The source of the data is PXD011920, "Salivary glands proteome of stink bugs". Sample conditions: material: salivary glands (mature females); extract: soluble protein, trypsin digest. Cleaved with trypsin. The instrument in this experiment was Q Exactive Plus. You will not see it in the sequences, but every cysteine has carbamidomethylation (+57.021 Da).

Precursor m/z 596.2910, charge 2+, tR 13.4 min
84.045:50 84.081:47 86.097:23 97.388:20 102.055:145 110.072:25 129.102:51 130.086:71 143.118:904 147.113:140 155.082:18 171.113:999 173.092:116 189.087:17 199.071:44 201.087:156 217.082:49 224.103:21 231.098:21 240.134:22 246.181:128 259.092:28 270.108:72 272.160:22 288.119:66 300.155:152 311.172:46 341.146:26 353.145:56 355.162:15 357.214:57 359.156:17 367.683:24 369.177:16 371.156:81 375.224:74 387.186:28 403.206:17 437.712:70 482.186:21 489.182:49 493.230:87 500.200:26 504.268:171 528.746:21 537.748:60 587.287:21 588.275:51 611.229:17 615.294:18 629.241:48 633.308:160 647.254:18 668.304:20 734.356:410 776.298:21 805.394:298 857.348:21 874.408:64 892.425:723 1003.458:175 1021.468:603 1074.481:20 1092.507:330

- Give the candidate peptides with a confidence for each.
  VAESATEEEVK, 0.99

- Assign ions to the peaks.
  84.05 immonium E-H2O, 84.08 immonium K-NH3, 102.06 immonium E, 129.10 y1-H2O+, 130.09 y1-NH3+, 143.12 a2+, 147.11 y1+, 155.08 internal AT-H2O, 171.11 b2+, 173.09 internal AT, 189.09 internal ES-CO, 199.07 internal ES-H2O, 201.09 internal AE, 217.08 internal ES, 231.10 internal TE, 246.18 y2+, 259.09 internal EE, 270.11 internal AES-H2O, 272.16 a3+, 288.12 internal AES, 300.16 b3+, 357.21 y3-H2O+, 359.16 internal AESA, 367.68 y6++, 369.18 b4-H2O+, 375.22 y3+, 387.19 b4+, 437.71 y8-H2O++, 489.18 internal TEEE, 504.27 y4+, 537.75 y10-H2O++, 587.29 parent-H2O++, 615.29 y5-H2O+, 633.31 y5+, 734.36 y6+, 805.39 y7+, 874.41 y8-H2O+, 892.43 y8+, 1003.46 y9-H2O+, 1021.47 y9+, 1092.51 y10+

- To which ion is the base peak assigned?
  Peak at m/z 171.113, assigned b2+: the first 2 residues (VA), charge 1+.

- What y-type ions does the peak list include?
  y1, y2, y3, y4, y5, y6, y7, y8, y9 and y10.